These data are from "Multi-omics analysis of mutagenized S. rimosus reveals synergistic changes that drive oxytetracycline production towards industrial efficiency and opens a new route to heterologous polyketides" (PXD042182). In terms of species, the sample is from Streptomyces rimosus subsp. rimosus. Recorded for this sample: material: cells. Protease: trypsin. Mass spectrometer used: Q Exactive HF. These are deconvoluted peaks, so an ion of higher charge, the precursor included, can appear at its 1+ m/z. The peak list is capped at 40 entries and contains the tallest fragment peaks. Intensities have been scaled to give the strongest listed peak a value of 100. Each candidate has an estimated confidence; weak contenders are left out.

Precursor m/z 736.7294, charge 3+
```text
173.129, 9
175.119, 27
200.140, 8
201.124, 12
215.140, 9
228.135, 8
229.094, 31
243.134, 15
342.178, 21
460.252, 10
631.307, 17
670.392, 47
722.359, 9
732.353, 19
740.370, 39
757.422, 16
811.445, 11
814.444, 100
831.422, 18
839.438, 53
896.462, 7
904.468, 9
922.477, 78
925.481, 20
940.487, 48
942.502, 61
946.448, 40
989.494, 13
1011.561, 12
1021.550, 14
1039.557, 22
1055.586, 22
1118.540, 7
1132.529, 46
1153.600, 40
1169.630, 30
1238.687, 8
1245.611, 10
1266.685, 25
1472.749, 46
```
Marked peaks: 173.13 (internal VT-CO), 175.12 (y1), 200.14 (internal NL-CO), 201.12 (internal VT), 228.14 (internal NL), 460.25 (y4), 670.39 (y6), 722.36 (b8-H2O), 740.37 (b8), 757.42 (y7), 811.45 (a9), 814.44 (y8), 839.44 (b9), 922.48 (b10-H2O), 925.48 (y9-NH3), 940.49 (b10), 942.50 (y9), 1011.56 (y20(2+)), 1021.55 (b11-H2O), 1039.56 (b11), 1055.59 (y10), 1153.60 (b12), 1169.63 (y11), 1238.69 (a13), 1266.69 (b13)
Plausible peptides:
1. EGSRPAAAVTVNLQGSPLAVDR 99%
Molecular formula: C93H158N30O32 | Calculated monoisotopic mass: 2207.1658 Da | Cleavages seen: 12 of 21 | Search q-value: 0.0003 | Protein: Uncharacterized protein (SRIMR7_36850, A0ABY3ZC72) | Position in protein: 72-93 | Protein's organism: Streptomyces rimosus | Neutral mass: 2207.166 Da | Stretches of unproven order: E1-G2, S3-A8, P17-L18, A19-D21